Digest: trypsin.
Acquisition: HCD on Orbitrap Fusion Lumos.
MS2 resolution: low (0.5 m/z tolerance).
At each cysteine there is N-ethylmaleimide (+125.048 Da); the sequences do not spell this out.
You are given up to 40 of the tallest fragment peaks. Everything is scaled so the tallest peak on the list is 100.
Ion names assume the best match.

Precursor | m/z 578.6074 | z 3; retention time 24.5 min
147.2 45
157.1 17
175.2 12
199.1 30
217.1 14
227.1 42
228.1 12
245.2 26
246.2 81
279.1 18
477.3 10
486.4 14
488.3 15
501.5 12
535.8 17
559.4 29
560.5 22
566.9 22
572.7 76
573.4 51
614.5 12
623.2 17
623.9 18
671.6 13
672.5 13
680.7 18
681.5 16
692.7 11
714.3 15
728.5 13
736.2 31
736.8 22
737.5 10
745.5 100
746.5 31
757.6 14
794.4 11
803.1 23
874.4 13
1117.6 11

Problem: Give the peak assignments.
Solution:
ion	m/z
y1	147.2
y2	246.2
y6	745.5
y9	1117.6
y9 2+	559.4
y10 2+	623.2
b2	227.1
b13 2+	794.4
y10-H2O 2+	614.5
y13-H2O 2+	803.1
b12-H2O 2+	736.2
a2	199.1
b8-H2O 2+ or y4-NH3	486.4
b11 2+ or y11 2+	680.7
p-H2O 3+	572.7
y6 iso1	746.5

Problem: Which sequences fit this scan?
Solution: (pyro)-QDFDQMLQEIQEVK
How sure: fairly high, 90%

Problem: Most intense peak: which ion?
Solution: The ion y6 gives the peak at m/z 745.5; it corresponds to the last 6 residues (EIQEVK), charge 1+.

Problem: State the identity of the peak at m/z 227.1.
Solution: The ion at m/z 227.1 is b2, corresponding to the first 2 residues (QD), charge 1+.